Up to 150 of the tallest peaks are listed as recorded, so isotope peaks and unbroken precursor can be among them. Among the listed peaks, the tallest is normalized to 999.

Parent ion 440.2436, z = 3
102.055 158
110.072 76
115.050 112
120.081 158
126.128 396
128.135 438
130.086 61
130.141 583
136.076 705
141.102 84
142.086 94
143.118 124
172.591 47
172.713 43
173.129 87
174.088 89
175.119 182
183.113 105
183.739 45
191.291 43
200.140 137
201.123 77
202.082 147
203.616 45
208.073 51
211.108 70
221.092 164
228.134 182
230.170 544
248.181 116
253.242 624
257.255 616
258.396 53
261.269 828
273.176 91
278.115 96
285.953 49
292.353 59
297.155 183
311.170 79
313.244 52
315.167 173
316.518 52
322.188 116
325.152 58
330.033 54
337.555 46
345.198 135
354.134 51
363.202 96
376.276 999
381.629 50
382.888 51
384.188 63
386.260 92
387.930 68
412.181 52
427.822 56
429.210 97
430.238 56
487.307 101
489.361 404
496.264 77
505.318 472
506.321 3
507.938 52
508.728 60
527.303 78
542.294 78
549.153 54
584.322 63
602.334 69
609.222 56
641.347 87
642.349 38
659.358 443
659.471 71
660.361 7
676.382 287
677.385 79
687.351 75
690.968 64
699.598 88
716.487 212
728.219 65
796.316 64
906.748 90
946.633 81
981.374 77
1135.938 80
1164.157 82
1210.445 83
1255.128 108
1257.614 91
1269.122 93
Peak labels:
y1: 376.276
y2: 505.318
y4: 676.382
b2: 202.082
b3: 315.167
b4: 429.210
b5: 542.294
y2-H2O: 487.307
y3-NH3: 602.334
y4-NH3: 659.358
b3-H2O: 297.155
b4-NH3: 412.181
a2: 174.088
Imm-E: 102.055
whole tag: 230.170
reporter: 126.128
reporter: 128.135
reporter: 130.141
y2 isotope: 506.321
y4-NH3 isotope: 660.361
y4 isotope: 677.385
Suggested sequence: NSLNLTGNEK[TMT6plex] (secure)
PTMs: a TMT 6/10/11-plex tag on K10; Calculated monoisotopic mass: 1317.7091 Da; Share of listed intensity explained: 38%; Bonds covered: 7 of 9; Protein: Rootletin (MGAL_10B030738, A0A8B6DTX0); Position in protein: 635-644; Precursor neutral mass: 1317.709 Da; Order not shown by the fragments: N1-S2, G7-N8

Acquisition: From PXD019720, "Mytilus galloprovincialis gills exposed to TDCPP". Species sampled: Mytilus galloprovincialis. Sample details: run type: fraction series; material: gills; mixed conditions: control, solvent control (acetone) and TDCPP 10 µg/L at 7 and 28 days; extract: high pH reversed-phase peptide fraction; fraction: fraction 2. enzyme=trypsin. Acquired on LTQ Orbitrap Elite.